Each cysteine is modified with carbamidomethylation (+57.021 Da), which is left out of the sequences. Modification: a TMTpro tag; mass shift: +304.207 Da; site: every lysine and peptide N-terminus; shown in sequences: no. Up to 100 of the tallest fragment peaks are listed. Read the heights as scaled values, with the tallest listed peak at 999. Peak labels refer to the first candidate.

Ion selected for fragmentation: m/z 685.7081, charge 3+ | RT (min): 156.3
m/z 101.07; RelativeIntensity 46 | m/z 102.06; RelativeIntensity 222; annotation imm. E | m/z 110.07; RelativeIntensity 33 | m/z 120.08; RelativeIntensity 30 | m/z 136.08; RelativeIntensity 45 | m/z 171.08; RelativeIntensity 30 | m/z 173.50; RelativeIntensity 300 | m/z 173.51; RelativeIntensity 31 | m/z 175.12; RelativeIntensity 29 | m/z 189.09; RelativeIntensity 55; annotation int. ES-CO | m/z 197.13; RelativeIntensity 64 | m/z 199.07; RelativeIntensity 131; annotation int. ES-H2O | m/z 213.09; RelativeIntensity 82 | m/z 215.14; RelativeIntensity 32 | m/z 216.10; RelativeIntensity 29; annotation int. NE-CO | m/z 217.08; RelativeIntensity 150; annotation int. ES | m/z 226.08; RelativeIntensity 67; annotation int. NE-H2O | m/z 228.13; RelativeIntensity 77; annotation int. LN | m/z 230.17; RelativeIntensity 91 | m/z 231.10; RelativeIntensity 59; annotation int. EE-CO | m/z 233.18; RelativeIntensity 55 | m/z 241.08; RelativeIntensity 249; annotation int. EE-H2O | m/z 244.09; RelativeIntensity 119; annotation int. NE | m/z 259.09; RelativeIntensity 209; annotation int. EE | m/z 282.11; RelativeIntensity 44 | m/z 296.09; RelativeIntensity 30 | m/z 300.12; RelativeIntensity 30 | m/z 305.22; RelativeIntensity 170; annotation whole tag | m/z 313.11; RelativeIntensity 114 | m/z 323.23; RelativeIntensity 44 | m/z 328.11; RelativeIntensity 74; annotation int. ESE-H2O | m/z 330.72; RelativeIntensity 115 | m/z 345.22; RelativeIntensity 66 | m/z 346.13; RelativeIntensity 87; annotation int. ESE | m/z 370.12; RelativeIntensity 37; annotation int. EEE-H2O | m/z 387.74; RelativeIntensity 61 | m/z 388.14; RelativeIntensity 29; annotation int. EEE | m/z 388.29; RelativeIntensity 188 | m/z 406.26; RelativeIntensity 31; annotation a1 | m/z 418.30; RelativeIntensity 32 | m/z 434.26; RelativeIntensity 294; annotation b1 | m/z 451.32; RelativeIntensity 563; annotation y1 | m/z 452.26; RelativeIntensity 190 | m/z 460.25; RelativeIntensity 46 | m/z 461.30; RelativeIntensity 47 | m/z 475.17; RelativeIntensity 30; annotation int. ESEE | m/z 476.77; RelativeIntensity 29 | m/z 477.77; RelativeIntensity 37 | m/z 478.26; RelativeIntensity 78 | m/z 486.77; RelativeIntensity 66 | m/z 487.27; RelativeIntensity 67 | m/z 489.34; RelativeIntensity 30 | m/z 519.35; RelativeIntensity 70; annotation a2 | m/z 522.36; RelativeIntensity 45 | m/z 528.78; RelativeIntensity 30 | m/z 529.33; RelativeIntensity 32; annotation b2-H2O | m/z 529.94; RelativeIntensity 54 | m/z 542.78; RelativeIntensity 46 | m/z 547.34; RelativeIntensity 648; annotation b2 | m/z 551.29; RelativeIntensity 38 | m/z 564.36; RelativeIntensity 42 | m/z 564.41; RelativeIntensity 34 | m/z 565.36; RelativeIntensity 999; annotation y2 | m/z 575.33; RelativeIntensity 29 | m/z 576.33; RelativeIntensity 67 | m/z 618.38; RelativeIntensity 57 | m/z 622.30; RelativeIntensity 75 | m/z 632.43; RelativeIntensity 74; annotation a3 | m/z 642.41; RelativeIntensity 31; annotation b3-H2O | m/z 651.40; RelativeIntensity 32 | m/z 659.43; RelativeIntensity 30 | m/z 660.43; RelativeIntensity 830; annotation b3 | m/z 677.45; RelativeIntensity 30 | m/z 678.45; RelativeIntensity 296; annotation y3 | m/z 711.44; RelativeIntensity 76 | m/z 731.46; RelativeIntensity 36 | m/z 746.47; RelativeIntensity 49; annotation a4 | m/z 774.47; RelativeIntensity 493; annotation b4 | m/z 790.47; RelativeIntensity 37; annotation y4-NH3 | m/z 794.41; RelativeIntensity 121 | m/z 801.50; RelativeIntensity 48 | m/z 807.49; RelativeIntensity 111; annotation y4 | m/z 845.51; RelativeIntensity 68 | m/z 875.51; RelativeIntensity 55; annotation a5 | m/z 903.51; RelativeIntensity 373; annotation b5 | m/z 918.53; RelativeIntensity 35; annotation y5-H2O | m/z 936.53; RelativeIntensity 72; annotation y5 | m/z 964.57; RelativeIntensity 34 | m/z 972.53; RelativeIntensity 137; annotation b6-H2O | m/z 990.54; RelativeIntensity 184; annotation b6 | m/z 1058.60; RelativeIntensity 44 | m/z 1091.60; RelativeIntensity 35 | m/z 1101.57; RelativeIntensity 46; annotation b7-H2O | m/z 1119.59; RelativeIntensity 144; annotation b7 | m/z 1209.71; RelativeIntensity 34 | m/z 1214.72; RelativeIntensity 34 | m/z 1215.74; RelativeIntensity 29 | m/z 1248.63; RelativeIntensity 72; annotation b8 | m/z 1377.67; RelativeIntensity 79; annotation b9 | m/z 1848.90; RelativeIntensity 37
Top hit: ELLNESEEEINK (99%)
Modified residues: only the fixed ones
Precursor mass error: -0.2 ppm
Observed mass: 2054.102 Da
Order taken from the database: none
Likely co-fragmented peptide: AIEINPDSAQPYK (3+, m/z 685.39): b2 (489.34); b3 (618.38); y3 (711.44); b4 (731.46); b5 (845.51)

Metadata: Sample species: Mus musculus. Cells lysed in 2% SDS/TCEP buffer with protease and phosphatase inhibitors, boiled, clarified; protein digested and analysed by LC-MS/MS on an Orbitrap Fusion, likely isobaric-labelled multiplexes with peptide fractions. Cleaved with trypsin. The spectra come from Orbitrap Fusion, and fragmentation was by HCD.